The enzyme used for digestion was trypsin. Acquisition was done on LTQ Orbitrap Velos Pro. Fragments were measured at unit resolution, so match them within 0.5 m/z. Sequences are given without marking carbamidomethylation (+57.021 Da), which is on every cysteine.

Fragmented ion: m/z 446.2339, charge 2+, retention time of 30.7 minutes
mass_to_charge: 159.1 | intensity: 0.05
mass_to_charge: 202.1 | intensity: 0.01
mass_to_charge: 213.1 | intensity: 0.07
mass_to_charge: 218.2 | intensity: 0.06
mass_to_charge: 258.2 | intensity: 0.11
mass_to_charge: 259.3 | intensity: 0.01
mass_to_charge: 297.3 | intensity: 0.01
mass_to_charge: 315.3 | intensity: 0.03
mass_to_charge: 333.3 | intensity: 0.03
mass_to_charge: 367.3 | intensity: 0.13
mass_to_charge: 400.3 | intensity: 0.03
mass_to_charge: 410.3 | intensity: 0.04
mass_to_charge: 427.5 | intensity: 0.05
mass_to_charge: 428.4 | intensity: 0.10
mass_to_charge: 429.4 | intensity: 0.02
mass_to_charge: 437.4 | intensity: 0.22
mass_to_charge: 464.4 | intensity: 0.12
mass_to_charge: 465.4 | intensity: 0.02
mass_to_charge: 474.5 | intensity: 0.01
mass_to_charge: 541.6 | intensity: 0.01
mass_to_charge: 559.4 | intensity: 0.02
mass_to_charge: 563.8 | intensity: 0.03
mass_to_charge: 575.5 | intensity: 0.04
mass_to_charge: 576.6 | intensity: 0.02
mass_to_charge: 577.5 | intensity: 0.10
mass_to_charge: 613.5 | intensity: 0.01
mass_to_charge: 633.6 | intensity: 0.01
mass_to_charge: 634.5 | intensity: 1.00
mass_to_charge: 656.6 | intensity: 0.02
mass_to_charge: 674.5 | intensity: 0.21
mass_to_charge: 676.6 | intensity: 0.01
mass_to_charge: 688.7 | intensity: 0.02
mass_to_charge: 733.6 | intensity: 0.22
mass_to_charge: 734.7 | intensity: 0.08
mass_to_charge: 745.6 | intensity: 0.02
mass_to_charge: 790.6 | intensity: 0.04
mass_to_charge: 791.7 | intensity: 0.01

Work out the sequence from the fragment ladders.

The precursor is at m/z 446.2339, its charge is 2+, and its neutral mass is 890.453 Da.

The y ladder begins at 19.018 (water plus a proton) and is read from the C-terminus:
y2 218.2: +199.2 = a gap (could be A + K/Q, in either order)
y3 333.3: +115.1 = D
y4 464.4: +131.1 = M
y5 577.5: +113.1 = L/I
y6 634.5: +57.0 = G
y7 733.6: +99.1 = V
y8 790.6: +57.0 = G
Delta mass, final y ion to intact peptide (MH+): 100.9 = T

From the N-terminus, the b series, with one proton (1.007) as its origin:
b2 159.1: +158.1 = a gap (could be A + S, or G + T, in either order)
b3 258.2: +99.1 = V
b5 428.4: +170.2 = a gap (could be A + V, or G + L/I, in either order)
b7 674.5: +246.1 = a gap (could be D + M, or F + V, or M(+15.99) + V, in either order)
Gap between the last b ion and the whole peptide (MH+, less water): 198.9 = a gap (could be A + K/Q, in either order)

These singly charged ions give only part of the sequence: TGVGLMD<199.2>. Any L could be I.

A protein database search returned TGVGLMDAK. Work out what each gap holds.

AK weighs 199.132, for the gap of 199.2.
The whole peptide comes to 890.453 Da, against 890.453 measured.

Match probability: 99%
Explained peaks: 218.2 is y2 | 333.3 is y3 | 464.4 is y4 | 577.5 is y5 | 634.5 is y6 | 733.6 is y7 | 367.3 is y7^2 | 790.6 is y8 | 159.1 is b2 | 258.2 is b3 | 428.4 is b5 | 674.5 is b7 | 410.3 is b5-H2O | 400.3 is a5 | 437.4 is precursor-H2O^2 | 429.4 is b5+i | 465.4 is y4+i | 734.7 is y7+i | 791.7 is y8+i